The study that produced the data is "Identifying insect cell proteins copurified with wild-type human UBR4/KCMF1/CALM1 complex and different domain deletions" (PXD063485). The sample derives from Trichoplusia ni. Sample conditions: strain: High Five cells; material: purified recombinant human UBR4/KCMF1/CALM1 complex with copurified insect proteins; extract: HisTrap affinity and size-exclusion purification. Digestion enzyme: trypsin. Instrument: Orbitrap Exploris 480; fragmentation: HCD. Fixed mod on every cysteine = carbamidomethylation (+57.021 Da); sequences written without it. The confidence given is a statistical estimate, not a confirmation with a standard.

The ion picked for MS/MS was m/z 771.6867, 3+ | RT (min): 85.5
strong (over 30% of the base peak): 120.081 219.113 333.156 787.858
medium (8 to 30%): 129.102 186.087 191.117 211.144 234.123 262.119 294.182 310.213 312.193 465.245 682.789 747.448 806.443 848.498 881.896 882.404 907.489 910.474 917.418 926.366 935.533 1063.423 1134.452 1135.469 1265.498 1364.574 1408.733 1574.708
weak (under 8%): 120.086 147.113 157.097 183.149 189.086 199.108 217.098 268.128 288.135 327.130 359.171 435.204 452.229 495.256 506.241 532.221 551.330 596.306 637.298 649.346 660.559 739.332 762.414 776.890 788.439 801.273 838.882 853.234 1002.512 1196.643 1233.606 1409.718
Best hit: FANFASTPLVMAHCEGDGNFK [0.99]
Calculated mass: 2312.0354 Da
Precursor mass error: +1.2 ppm
Intensity explained: 72%
Bond coverage: 14 of 20
Source protein: Hemolin (LOC113500009, A0A7E5W7H7)
Position in protein: 1188-1208
Taxon: Trichoplusia ni
Measured neutral mass: 2312.038 Da
What each peak is: 120.081 -> imm(F), 129.102 -> y(1)-H2O+, 147.113 -> y(1)+, 183.149 -> int. PL-CO, 186.087 -> int. AN, 189.086 -> int. ST, 191.117 -> a(2)+, 199.108 -> int. TP, 211.144 -> int. PL, 219.113 -> b(2)+, 234.123 -> int. NF-CO, 262.119 -> int. NF, 294.182 -> y(2)+, 310.213 -> int. PLV, 312.193 -> int. TPL, 333.156 -> b(3)+, 465.245 -> y(4)+, 532.221 -> y(9)++, 637.298 -> y(6)+, 649.346 -> int. PLVMAH, 682.789 -> y(12)++, 739.332 -> b(7)+, 787.858 -> y(14)++, 838.882 -> b(15)++, 881.896 -> y(16)++, 882.404 -> y(16)++ isotope, 917.418 -> y(17)++, 926.366 -> y(8)+, 1063.423 -> y(9)+, 1134.452 -> y(10)+, 1233.606 -> b(12)-NH3+, 1265.498 -> y(11)+, 1364.574 -> y(12)+, 1574.708 -> y(14)+